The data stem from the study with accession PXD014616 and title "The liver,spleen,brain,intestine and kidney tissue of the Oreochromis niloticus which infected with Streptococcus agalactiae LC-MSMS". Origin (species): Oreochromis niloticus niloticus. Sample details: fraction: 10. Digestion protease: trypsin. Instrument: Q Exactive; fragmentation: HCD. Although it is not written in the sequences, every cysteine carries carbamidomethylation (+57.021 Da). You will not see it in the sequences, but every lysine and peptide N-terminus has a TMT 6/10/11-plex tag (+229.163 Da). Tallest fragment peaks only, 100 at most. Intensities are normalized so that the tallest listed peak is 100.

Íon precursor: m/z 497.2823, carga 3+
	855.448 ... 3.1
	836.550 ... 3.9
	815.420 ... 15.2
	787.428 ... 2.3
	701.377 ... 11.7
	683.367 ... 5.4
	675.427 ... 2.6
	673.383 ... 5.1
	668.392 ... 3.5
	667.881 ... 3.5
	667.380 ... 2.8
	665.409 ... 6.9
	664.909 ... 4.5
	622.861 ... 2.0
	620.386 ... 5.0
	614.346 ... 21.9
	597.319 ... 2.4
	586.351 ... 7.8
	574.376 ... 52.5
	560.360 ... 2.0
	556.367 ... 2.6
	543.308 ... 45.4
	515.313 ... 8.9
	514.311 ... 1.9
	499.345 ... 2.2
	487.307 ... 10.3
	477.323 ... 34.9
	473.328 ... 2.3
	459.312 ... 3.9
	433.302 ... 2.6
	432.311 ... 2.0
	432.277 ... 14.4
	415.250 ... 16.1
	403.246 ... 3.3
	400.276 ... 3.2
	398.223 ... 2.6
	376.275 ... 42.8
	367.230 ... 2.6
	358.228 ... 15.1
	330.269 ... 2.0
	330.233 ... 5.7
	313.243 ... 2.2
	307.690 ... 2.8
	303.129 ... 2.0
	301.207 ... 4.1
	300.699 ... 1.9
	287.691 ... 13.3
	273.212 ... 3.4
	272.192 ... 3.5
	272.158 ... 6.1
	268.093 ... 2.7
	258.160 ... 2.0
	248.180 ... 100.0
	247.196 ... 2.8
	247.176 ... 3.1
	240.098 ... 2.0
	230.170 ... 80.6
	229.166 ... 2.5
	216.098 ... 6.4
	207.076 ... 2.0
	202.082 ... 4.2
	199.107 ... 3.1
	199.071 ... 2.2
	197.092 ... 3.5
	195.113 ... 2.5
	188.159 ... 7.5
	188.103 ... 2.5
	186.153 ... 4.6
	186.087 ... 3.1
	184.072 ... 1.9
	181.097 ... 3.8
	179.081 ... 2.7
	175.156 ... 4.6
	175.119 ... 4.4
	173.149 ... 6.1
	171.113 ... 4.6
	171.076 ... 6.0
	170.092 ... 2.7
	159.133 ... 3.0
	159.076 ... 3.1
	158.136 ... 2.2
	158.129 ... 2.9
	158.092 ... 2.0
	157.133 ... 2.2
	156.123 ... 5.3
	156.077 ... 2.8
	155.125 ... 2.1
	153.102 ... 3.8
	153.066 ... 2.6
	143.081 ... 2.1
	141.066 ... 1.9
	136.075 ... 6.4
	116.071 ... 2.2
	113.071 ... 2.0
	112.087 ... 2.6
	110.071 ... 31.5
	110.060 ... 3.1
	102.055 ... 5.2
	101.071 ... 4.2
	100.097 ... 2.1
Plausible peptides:
1) QGQASNTPTK [99%]
Mods: only the fixed ones; Bonds covered: 9 of 9; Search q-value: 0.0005; From protein: Deoxyribonuclease 1 like 4, tandem duplicate 2 (LOC109194281, A0A669F422); Protein positions: 337-346; Residues the ladder does not order: none
Peak labels: immonium Q (101.071); intact tag (230.170); y(3)(2+) (287.691); int. SNT (303.129); a(1) (330.233); b(1) (358.228); y(1) (376.275); b(2)-NH3 (398.223); b(2) (415.250); y(2)-H2O (459.312); y(2) (477.323); a(3) (515.313); b(3) (543.308); y(3)-H2O (556.367); y(3) (574.376); a(4) (586.351); b(4)-NH3 (597.319); b(4) (614.346); a(5) (673.383); y(4) (675.427); b(5)-H2O (683.367); b(5) (701.377); a(6) (787.428); b(6) (815.420)